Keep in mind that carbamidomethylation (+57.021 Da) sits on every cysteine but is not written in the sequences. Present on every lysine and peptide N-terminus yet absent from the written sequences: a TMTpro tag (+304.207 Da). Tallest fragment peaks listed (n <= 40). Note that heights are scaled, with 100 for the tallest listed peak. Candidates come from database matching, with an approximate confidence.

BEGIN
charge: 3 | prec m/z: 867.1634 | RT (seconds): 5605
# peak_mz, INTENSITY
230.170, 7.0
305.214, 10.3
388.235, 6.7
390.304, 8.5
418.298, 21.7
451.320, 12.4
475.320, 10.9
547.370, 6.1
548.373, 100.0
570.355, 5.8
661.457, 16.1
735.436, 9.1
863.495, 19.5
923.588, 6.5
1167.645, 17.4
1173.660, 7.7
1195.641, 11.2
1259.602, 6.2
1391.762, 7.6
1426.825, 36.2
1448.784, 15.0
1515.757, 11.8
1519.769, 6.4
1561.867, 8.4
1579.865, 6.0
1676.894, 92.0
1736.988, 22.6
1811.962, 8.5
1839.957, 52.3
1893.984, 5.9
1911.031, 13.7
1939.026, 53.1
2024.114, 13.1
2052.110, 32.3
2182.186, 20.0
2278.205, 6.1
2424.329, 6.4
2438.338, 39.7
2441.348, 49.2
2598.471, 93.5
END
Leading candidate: unknown

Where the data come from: Sample: Rattus norvegicus. Experimental condition: material: hippocampus; time: aged (70 weeks old at start); tmt mix: ethanol gavage and water gavage rats; fraction: 13. Proteolytic enzyme: trypsin. The mass spectrometer used for acquisition was Q Exactive HF.